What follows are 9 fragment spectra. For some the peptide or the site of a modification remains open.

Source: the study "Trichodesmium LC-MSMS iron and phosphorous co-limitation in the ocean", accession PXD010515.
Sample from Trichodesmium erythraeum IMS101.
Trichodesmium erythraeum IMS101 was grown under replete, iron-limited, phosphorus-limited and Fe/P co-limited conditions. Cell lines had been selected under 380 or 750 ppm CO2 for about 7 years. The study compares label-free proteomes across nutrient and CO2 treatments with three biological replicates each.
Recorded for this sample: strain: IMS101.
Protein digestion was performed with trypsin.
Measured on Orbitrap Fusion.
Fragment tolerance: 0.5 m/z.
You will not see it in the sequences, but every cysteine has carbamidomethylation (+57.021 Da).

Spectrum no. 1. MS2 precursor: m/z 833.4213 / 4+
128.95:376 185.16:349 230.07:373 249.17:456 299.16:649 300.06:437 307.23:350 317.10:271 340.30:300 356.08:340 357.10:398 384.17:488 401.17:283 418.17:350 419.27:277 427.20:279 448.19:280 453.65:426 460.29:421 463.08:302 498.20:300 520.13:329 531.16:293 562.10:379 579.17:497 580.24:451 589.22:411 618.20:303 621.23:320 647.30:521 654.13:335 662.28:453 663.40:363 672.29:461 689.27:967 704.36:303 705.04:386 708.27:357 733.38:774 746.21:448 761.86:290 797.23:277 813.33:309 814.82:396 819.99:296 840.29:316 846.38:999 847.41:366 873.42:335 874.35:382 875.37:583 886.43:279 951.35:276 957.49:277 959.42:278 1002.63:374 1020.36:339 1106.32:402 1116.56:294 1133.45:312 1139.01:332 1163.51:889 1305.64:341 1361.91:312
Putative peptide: ALNFAATNAFQAAQTFSTAVAAGMELDSIAVTK
Match confidence: good
From protein: Peptidase S8 and S53, subtilisin, kexin, sedolisin (Tery_2362, Q112J2)
Protein positions: 580-612
Taxon: Trichodesmium erythraeum
Residues the ladder does not order: A1-L2, F4-T7, N8-A9, F10-A13, Q14-V20, G23-E25, A30-K33
Fragment ions: 185.16 [b(2)]; 299.16 [b(3)]; 401.17 [y(4)-NH3]; 418.17 [y(4)]; 531.16 [y(5)]; 618.20 [y(6)]; 689.27 [b(7)]; 733.38 [y(7)]; 846.38 [y(8)]; 847.41 [y(8) iso1]; 874.35 [b(9)]; 957.49 [y(9)-H2O]; 1020.36 [y(20)²⁺]; 1163.51 [y(11)]; 1305.64 [y(13)]

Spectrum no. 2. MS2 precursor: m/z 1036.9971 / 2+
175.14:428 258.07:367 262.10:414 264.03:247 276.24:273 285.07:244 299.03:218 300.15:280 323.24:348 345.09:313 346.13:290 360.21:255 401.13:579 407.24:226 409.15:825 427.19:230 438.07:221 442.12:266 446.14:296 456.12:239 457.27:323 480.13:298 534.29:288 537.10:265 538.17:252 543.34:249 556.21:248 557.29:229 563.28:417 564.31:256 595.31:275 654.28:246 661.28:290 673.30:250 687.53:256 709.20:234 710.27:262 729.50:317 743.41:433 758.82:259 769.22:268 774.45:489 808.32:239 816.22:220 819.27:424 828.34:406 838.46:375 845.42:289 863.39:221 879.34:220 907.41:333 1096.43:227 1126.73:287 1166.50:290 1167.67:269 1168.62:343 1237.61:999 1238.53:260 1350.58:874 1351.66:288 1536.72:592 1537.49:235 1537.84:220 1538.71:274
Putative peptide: M(+15.99)NFQSVIATLNQFWSDR
Match confidence: firm
From protein: Glycine--tRNA ligase alpha subunit (glyQ, Q10XW9)
Protein positions: 1-17
Taxon: Trichodesmium erythraeum
Residues the ladder does not order: M1-N2, S5-V6, T9-N11, W14-D16
Fragment ions: 175.14 [y(1)]; 262.10 [b(2)]; 360.21 [y(3)-NH3]; 409.15 [b(3)]; 537.10 [b(4)]; 563.28 [y(4)]; 710.27 [y(5)]; 808.32 [a(7)]; 838.46 [y(6)]; 907.41 [b(8)]; 1166.50 [y(9)]; 1167.67 [y(9) iso1]; 1237.61 [y(10)]; 1238.53 [y(10) iso1]; 1350.58 [y(11)]; 1351.66 [y(11) iso1]; 1536.72 [y(13)]

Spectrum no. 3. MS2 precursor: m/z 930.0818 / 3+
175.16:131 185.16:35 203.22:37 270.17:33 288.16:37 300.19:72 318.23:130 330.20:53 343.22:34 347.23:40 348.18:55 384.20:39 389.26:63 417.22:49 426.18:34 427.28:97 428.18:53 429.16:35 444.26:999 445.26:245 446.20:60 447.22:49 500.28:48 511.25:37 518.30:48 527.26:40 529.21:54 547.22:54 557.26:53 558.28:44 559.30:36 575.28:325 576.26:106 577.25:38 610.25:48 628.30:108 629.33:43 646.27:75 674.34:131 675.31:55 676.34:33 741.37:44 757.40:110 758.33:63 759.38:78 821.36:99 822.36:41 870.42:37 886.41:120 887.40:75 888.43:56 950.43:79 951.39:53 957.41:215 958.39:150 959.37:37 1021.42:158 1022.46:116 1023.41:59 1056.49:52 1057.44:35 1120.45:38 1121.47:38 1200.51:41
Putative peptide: TTDVTGAIESFTADDGSVAEM(+15.99)VMPGDR
Match confidence: firm
From protein: Elongation factor Tu (tuf, Q118Z2)
Protein positions: 345-371
Taxon: Trichodesmium erythraeum
Residues the ladder does not order: G6-A7, E9-S17, V22-M23, G25-D26
Fragment ions: 175.16 [y(1)]; 185.16 [b(2)-H2O]; 203.22 [b(2)]; 300.19 [b(3)-H2O]; 318.23 [b(3)]; 347.23 [y(3)]; 389.26 [a(4)]; 417.22 [b(4)]; 426.18 [y(4)-H2O]; 427.28 [y(4)-NH3]; 444.26 [y(4)]; 445.26 [y(4) iso1]; 500.28 [b(5)-H2O]; 511.25 [y(9)²⁺]; 518.30 [b(5)]; 575.28 [y(5) or b(6)]; 628.30 [b(7)-H2O]; 629.33 [b(7)-H2O iso1]; 646.27 [b(7)]; 674.34 [y(6)]; 675.31 [y(6) iso1]; 741.37 [b(8)-H2O]; 759.38 [b(8)]; 821.36 [y(7)]; 822.36 [y(7) iso1]; 870.42 [b(9)-H2O]; 950.43 [y(8)]; 951.39 [y(8) iso1]; 957.41 [b(10)-H2O]; 958.39 [b(10)-H2O iso1]; 1021.42 [y(9)]; 1022.46 [y(9) iso1]; 1120.45 [y(10)]

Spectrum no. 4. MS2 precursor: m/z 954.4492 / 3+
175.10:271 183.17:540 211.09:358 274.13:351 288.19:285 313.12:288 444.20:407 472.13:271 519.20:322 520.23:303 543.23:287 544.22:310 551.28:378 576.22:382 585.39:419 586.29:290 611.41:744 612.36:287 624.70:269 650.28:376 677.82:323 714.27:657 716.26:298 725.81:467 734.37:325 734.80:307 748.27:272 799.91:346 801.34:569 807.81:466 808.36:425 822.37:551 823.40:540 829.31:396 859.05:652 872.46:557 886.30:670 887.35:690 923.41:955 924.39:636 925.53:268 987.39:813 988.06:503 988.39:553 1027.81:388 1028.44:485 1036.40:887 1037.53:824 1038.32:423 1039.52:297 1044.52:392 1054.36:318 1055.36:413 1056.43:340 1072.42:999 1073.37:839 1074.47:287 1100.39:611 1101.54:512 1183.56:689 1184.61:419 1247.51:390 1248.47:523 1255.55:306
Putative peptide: QDCRPSQVTPIANFFLTGDYTM(+15.99)QR
Match confidence: firm
From protein: Phytoene dehydrogenase (Tery_4011, Q10XJ3)
Protein positions: 411-434
Taxon: Trichodesmium erythraeum
Residues the ladder does not order: Q1-T9, I11-A12, T21-Q23
Fragment ions: 175.10 [y(1)]; 543.23 [b(4)-NH3]; 551.28 [y(4)]; 585.39 [b(10)²⁺]; 624.70 [y(10)²⁺]; 677.82 [b(12)²⁺]; 714.27 [y(5)]; 716.26 [a(6)]; 734.37 [b(13)²⁺]; 807.81 [b(14)²⁺]; 829.31 [y(6)]; 872.46 [b(7) or b(15)-H2O²⁺]; 886.30 [y(7)]; 987.39 [y(8)]; 1072.42 [b(9)]; 1073.37 [b(9) iso1]; 1100.39 [y(9)]; 1101.54 [y(9) iso1]; 1247.51 [y(10)]

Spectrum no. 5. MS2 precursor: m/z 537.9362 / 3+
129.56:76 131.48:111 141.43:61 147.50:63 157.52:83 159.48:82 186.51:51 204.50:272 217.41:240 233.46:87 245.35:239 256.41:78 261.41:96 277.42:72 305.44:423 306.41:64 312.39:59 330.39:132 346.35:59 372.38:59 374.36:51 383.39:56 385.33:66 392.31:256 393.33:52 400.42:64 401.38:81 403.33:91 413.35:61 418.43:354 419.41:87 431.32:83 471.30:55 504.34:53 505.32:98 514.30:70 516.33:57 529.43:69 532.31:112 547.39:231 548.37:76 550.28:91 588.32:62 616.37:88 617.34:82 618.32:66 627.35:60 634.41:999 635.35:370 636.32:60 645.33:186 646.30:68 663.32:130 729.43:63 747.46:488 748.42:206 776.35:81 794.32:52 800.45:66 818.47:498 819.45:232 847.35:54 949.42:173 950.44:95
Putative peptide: GTDEFLMALSELTGK
Match confidence: firm
From protein: Nitrogenase molybdenum-iron protein beta chain (nifK, O84930)
Protein positions: 319-333
Taxon: Trichodesmium erythraeum
Residues the ladder does not order: G1-E4, T13-K15
Fragment ions: 305.44 [y(3)]; 374.36 [y(7)²⁺]; 400.42 [y(4)-H2O]; 403.33 [b(4)]; 418.43 [y(4)]; 419.41 [y(4) iso1]; 529.43 [y(5)-H2O]; 547.39 [y(5)]; 548.37 [y(5) iso1]; 550.28 [b(5)]; 616.37 [y(6)-H2O]; 634.41 [y(6)]; 635.35 [y(6) iso1]; 645.33 [b(6)-H2O or b(12)-H2O²⁺]; 663.32 [b(6)]; 729.43 [y(7)-H2O]; 747.46 [y(7)]; 748.42 [y(7) iso1]; 776.35 [b(7)-H2O]; 794.32 [b(7)]; 818.47 [y(8)]; 819.45 [y(8) iso1]; 949.42 [y(9)]; 950.44 [y(9) iso1]

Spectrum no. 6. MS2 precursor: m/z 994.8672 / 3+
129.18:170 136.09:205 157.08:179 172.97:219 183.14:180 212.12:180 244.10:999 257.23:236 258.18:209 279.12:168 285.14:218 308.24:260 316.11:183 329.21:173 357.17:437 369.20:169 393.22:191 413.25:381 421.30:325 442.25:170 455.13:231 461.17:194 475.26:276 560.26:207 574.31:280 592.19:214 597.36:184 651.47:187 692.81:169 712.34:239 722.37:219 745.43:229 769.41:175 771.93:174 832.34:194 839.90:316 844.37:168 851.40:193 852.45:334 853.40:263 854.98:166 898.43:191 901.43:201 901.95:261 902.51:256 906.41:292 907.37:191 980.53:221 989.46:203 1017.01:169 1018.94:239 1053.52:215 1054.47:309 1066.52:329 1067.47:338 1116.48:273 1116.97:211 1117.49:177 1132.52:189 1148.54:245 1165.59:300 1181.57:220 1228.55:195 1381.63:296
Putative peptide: DGALLEGIHFKPPLISEVDVYDVTVQK
Match confidence: firm
From protein: SPFH domain, Band 7 family protein (Tery_1873, Q114E5)
Protein positions: 47-73
Taxon: Trichodesmium erythraeum
Residues the ladder does not order: D1-G2, L5-I8, P12-I15, S16-E17, Y21-D22, T24-K27
Fragment ions: 136.09 [imm(Y)]; 172.97 [b(2)]; 244.10 [b(3)]; 329.21 [a(4)]; 357.17 [b(4)]; 442.25 [a(5)]; 475.26 [y(4)]; 574.31 [y(5)]; 769.41 [b(8)]; 852.45 [y(7)]; 901.95 [y(16)²⁺]; 906.41 [b(9)]; 907.37 [b(9) iso1]; 1017.01 [b(19)²⁺]; 1053.52 [b(10)]; 1066.52 [y(9)]; 1148.54 [y(10)-NH3]; 1165.59 [y(10)]; 1181.57 [b(11)]; 1381.63 [y(12)]

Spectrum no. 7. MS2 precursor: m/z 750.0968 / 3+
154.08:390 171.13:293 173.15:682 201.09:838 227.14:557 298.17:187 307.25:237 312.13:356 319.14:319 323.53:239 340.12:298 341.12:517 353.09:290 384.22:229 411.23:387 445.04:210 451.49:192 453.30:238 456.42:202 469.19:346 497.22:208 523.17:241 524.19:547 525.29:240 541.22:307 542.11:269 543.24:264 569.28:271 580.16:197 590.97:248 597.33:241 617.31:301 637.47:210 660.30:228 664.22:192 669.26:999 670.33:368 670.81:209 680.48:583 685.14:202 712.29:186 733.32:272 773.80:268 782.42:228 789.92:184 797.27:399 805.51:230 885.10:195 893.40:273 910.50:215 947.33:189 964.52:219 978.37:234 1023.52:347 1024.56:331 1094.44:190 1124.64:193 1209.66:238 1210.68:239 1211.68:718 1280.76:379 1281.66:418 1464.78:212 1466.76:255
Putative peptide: SLMPEILALASVLIQPGRPDK
Match confidence: good
From protein: Glycosyltransferase-like (Tery_0631, Q118K1)
Protein positions: 271-291
Taxon: Trichodesmium erythraeum
Residues the ladder does not order: S1-L2, M3-I6, A8-L9, S11-V12, P16-K21
Fragment ions: 173.15 [a(2)]; 201.09 [b(2)]; 341.12 [y(3)-H2O]; 411.23 [b(4)-H2O]; 497.22 [y(4)-H2O]; 669.26 [y(6)]; 670.33 [y(6) iso1]; 733.32 [y(14)²⁺]; 789.92 [y(15)²⁺]; 797.27 [y(7)]; 893.40 [y(8)-NH3]; 910.50 [y(8) or y(17)²⁺]; 1023.52 [y(9)]; 1209.66 [y(11)]; 1280.76 [y(12)]; 1464.78 [y(14)]

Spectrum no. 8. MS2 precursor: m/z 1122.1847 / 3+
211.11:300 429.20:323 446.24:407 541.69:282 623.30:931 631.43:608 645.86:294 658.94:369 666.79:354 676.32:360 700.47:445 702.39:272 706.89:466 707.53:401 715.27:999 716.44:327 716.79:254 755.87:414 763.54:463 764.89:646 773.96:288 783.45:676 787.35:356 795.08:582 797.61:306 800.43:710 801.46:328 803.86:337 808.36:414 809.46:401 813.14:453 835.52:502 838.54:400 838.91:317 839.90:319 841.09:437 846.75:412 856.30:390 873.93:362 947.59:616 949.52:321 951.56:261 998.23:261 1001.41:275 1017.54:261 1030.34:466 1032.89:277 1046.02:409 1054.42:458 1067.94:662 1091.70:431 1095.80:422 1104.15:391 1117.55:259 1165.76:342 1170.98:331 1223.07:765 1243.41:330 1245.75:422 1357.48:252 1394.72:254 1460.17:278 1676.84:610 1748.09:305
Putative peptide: ETNTPKEESTQTTVAAAPTETETPSDSSETPK
Match confidence: good
From protein: Uncharacterized protein (Tery_3548, Q10YP0)
Protein positions: 33-64
Taxon: Trichodesmium erythraeum
Residues the ladder does not order: E1-T4, P5-E7, E8-T10, T12-V14, A17-T23, P24-S25, D26-K32
Fragment ions: 446.24 [b(4)]; 763.54 [y(7)]; 773.96 [b(14)²⁺]; 800.43 [b(7)]; 801.46 [b(7) iso1]; 838.91 [y(16)²⁺]; 947.59 [y(9)]; 1001.41 [y(20)-H2O²⁺ or y(20)-NH3²⁺]; 1117.55 [b(10)]; 1245.75 [b(11)]; 1460.17 [y(28)²⁺]; 1676.84 [y(16)]; 1748.09 [y(17)]

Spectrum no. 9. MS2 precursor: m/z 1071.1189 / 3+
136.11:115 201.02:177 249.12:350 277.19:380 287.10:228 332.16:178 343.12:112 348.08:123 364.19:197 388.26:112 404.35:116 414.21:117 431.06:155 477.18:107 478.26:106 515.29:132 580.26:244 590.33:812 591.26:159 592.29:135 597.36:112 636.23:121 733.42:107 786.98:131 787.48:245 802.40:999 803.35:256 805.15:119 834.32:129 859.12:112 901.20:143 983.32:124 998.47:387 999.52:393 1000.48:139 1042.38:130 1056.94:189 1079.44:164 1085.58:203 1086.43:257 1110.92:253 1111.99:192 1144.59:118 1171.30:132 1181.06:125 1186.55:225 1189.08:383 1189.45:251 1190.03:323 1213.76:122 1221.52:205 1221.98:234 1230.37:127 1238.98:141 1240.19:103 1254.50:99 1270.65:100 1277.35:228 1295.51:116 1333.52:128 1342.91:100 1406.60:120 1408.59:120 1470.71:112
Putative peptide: IYAEM(+15.99)VGYGMTCDAYHM(+15.99)TSPVPDGEGATR
Match confidence: tentative
Other candidates: IYAEMVGYGM(+15.99)TCDAYHM(+15.99)TSPVPDGEGATR [tentative]
From protein: 3-oxoacyl-[acyl-carrier-protein] synthase 2 (Tery_0451, Q119B4)
Protein positions: 257-285
Taxon: Trichodesmium erythraeum
Fragment ions for the first candidate: 136.11 [imm(Y)]; 249.12 [a(2)]; 277.19 [b(2)]; 348.08 [b(3)]; 404.35 [y(4)]; 477.18 [b(4)]; 515.29 [y(5)-H2O]; 590.33 [y(6)]; 591.26 [y(6) iso1]; 802.40 [y(8)]; 803.35 [y(8) iso1]; 998.47 [y(10)]; 1085.58 [y(11)]; 1186.55 [y(12)]; 1333.52 [y(13)]; 1470.71 [y(14)]